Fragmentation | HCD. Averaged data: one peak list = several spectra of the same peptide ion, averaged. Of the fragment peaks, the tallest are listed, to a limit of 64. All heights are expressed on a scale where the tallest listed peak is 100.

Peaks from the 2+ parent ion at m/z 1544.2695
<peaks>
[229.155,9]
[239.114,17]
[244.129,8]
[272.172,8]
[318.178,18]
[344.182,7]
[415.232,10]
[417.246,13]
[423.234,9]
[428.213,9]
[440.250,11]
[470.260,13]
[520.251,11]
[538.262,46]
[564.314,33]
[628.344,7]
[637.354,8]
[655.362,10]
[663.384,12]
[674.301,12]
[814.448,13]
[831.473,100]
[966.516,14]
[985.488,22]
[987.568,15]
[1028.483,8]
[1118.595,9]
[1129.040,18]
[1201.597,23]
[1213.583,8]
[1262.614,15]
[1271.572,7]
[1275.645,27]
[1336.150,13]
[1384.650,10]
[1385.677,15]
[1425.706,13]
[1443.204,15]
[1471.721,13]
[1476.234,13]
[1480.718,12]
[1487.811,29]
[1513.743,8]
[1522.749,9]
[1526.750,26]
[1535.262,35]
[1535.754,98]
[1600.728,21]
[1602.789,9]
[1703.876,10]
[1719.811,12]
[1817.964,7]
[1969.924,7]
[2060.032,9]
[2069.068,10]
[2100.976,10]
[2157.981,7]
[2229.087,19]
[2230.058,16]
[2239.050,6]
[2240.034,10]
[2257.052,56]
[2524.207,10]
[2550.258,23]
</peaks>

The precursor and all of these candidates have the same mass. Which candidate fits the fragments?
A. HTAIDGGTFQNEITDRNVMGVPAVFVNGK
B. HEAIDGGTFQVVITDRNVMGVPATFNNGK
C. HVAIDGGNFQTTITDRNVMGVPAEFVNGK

Chosen: A (HTAIDGGTFQNEITDRNVMGVPAVFVNGK). Matched b and y ions by option: 29 for A, 3 for B and 7 for C.

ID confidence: high
Annotation:
mz,ion
831.473,y8
1535.754,precursor-NH3(2+)
2257.052,b21
538.262,b5
1535.262,precursor-H2O(2+)
564.314,y5
1487.811,y14
1275.645,y24(2+)
2550.258,y24
985.488,b18(2+)
1600.728,b15
2229.087,a21
1129.040,b21(2+)
318.178,y3
239.114,b2
2230.058,a21+i
1385.677,b26(2+)
1262.614,b24(2+)
987.568,y10
417.246,y4
1336.150,b25(2+)
814.448,y8-NH3
663.384,y6
520.251,b5-H2O
1703.876,y16
2240.034,b21-NH3
415.232,internal PAVF
2524.207,b24
1384.650,b13
2100.976,b19
1118.595,y11
423.234,b4
2060.032,y19
1028.483,b10
1271.572,b12
1969.924,b18
628.344,internal PAVFVN
344.182,internal EIT
2157.981,b20
2239.050,b21-H2O